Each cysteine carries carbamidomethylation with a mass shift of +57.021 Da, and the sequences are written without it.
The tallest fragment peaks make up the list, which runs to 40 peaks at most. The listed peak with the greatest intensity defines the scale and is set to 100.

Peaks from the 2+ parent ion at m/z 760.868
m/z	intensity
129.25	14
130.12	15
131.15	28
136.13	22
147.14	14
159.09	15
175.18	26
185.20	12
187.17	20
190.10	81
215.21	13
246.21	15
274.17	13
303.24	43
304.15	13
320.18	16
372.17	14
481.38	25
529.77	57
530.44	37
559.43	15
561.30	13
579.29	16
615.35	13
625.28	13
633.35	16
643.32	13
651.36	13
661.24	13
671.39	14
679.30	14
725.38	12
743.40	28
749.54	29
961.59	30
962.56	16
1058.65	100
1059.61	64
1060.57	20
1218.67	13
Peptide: [Acetyl]-M[Oxidation]LCPPDVAFEKR [almost certain]
Elemental formula: C66H105N17O20S2
Monoisotopic mass: 1519.7163 Da
Explained intensity: 55%
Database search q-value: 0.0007
From protein: I/6 autoantigen (Q26768)
Location: 1-12
Neutral mass: 1519.721 Da
Stretches of unproven order: P5-D6, V7-A8, F9-K11
Peak labels: y1 at 175.18 | b1 at 190.10 | y2 or b2 at 303.24 | y8²⁺ at 481.38 | y9²⁺ at 529.77 | y4-H2O at 561.30 | y4 at 579.29 | y5-NH3 at 633.35 | y6 at 749.54 | y8 at 961.59 | y8+i at 962.56 | y9 at 1058.65 | y9+i at 1059.61 | y10 at 1218.67

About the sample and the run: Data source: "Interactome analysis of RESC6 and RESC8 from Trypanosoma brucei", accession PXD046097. Source species: Trypanosoma brucei. Conditions of this sample: strain: procyclic form 29-13; material: mitochondrial extract; extract: streptavidin pulldown of biotinylated proteins; genotype: RESC8-TurboID, RESC14 RNAi. Cleaved with trypsin. Run on Orbitrap Fusion Lumos, fragmented with HCD. Fragment tolerance: 0.5 m/z.